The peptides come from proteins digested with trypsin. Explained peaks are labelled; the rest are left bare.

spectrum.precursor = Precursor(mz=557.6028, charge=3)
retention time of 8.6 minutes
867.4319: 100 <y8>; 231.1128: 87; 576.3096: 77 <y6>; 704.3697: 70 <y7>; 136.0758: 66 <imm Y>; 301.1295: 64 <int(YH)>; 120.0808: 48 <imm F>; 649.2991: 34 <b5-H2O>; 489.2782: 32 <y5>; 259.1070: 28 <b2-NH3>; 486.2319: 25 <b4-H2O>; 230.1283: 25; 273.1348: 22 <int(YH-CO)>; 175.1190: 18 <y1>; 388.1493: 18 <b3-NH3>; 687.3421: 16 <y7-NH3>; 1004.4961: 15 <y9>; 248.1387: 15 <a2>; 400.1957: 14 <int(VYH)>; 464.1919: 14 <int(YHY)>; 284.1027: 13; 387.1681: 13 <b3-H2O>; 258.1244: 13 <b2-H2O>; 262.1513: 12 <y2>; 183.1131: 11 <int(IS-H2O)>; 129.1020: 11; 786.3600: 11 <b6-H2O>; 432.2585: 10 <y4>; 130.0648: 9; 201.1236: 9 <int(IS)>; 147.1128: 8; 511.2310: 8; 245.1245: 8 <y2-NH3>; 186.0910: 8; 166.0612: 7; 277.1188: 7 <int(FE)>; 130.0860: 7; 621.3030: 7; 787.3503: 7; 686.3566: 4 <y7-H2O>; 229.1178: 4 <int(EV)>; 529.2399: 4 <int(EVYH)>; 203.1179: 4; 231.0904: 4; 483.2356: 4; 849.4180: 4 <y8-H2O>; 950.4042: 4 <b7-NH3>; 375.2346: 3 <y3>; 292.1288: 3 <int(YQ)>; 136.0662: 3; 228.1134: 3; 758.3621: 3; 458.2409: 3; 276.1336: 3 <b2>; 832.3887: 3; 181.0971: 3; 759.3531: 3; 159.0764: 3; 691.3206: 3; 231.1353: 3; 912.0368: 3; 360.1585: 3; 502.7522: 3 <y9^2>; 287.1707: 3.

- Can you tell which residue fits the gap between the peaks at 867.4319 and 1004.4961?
  The residue mass of histidine (H) is 137.0589, which matches the gap of 137.0642.

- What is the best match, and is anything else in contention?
  QFEVYHYQSGGISR
Estimated confidence: almost certain

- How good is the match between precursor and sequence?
  Theoretical m/z 557.6022; mass error +1.0 ppm.

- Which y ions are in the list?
  y1, y2, y3, y4, y5, y6, y7, y8 and y9.

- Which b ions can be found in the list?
  b2.

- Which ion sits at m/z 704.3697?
  The ion at m/z 704.3697 is y7, corresponding to the last 7 residues (QSGGISR), charge 1+.